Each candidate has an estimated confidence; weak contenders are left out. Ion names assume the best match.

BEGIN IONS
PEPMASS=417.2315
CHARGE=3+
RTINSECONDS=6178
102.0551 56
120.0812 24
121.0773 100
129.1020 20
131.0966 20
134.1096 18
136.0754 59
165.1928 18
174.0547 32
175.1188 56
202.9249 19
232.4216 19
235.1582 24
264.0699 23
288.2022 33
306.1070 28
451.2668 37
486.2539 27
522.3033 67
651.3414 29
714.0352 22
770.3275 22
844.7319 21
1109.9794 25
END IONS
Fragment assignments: 102.0551 [immonium E], 136.0754 [immonium Y], 175.1188 [y1], 288.2022 [y2], 451.2668 [y3], 486.2539 [b4], 522.3033 [y4], 651.3414 [y5]
First choice: KVEEIEAYLR
Confidence: near certain
Modified residues: none
Molecular formula: C56H92N14O18
Explained intensity: 46%
Cleavages seen: 6 of 9
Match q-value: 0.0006
Measured neutral mass: 1248.673 Da

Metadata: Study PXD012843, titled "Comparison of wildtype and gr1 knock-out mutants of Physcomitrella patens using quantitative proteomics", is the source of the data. Material from Physcomitrium patens was analysed. enzyme=trypsin. Recorded with HCD fragmentation (instrument: Q Exactive).